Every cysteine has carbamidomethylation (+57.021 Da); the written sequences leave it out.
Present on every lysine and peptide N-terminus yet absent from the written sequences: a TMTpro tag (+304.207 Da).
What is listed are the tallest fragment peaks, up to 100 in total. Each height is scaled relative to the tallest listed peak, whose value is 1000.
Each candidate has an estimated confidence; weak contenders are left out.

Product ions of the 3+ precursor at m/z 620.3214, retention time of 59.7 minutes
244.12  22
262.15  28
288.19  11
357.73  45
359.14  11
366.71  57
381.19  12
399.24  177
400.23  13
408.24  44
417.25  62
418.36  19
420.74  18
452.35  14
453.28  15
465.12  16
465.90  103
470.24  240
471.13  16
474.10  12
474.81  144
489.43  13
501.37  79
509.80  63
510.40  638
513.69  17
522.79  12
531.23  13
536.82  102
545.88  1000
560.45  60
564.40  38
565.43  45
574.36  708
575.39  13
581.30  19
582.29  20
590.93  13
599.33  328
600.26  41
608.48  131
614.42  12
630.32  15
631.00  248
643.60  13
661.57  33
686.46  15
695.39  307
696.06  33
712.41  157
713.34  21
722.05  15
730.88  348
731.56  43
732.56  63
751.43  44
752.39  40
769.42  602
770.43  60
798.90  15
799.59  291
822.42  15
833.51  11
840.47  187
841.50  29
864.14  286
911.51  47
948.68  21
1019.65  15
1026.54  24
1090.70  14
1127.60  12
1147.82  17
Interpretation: IAATATDAAGLEAHEN
Reliability: 99%
Formula: C72[13C]7H128N20[15N]2O29 | Calculated mass: 1857.9393 Da | Precursor error: +1.6 ppm | Intensity explained: 87% | Cleavages seen: 13 of 15 | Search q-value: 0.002 | From protein: L,D-TPase catalytic domain-containing protein (DEJ46_14415, A0A5P2ATG8) | Precursor neutral mass: 1857.942 Da | Stretches of unproven order: I1-A3
Ions assigned: y2-H2O 244.12, y2 262.15, y3 399.24, y3 isotope 400.23, y4 470.24, y4 isotope 471.13, b7++ 474.81, b8-H2O++ 501.37, b8++ 510.40, b9-H2O++ 536.82, b9++ 545.88, b3 560.45, y11++ 564.40, b10-H2O++ 565.43, b10++ 574.36, y5 599.33, y5 isotope 600.26, b11++ 631.00, b4 661.57, b12++ or y6-NH3 695.39, y6 712.41, y6 isotope 713.34, b13++ 730.88, b5 732.56, y7-H2O 751.43, y7 769.42, y7 isotope 770.43, b14++ 799.59, y8 840.47, y8 isotope 841.50, b15++ 864.14, y9 911.51, b7 948.68, b8 1019.65, y10 1026.54, b9 1090.70, y11 1127.60

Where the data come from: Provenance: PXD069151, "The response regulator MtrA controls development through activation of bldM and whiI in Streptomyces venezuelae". The analysed material came from Streptomyces venezuelae. Recorded for this sample: strain: NRRL B-65442; material: mycelium from agar colonies; time: 5 days; mixed channels: wild type and mtrA deletion, each on MYM agar and R2YE agar; genome: NZ_CP018074.1. The protein sample was treated with trypsin for digestion. Note that the data were acquired on Orbitrap Eclipse with CID fragmentation. MS2 resolution: low (0.5 m/z tolerance).